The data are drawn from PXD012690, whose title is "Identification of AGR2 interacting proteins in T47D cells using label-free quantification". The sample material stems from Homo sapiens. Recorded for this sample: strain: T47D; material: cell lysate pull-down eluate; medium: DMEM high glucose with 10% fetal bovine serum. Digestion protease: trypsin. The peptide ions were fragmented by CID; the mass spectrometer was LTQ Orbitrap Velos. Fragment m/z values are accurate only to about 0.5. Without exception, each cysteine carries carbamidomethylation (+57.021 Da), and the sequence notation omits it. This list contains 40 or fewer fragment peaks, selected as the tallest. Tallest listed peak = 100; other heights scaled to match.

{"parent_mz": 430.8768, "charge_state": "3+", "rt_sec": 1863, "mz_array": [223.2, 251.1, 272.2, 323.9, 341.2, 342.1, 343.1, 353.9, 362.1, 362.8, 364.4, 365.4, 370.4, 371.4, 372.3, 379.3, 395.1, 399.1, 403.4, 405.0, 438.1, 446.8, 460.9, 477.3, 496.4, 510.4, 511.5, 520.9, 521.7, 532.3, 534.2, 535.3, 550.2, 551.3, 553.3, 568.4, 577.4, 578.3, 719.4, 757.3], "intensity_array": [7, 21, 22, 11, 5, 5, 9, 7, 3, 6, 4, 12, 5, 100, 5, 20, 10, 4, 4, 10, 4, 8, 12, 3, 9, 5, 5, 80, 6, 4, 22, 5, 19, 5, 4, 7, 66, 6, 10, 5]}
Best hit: HLSPDGQYVPR and a sodium ion in place of a proton (+21.982 Da), position not fixed by the fragments
Confidence in the match: very likely, 90%
From protein: Anterior gradient protein 2 homolog (AGR2, O95994)
Neutral mass: 1289.609 Da
Labelled peaks: y3 at 371.4, y9^2 at 520.9, y10^2 at 577.4, y2 at 272.2, y4 at 534.2, b2 at 251.1, b7^2 at 379.3, b10-17^2 or b10-18^2 at 550.2, b8^2 at 460.9, y6 at 719.4, a2 at 223.2, y3 M+1 at 372.3, y4 M+1 at 535.3, b7 at 757.3, b9^2 at 510.4, y8^2 at 477.3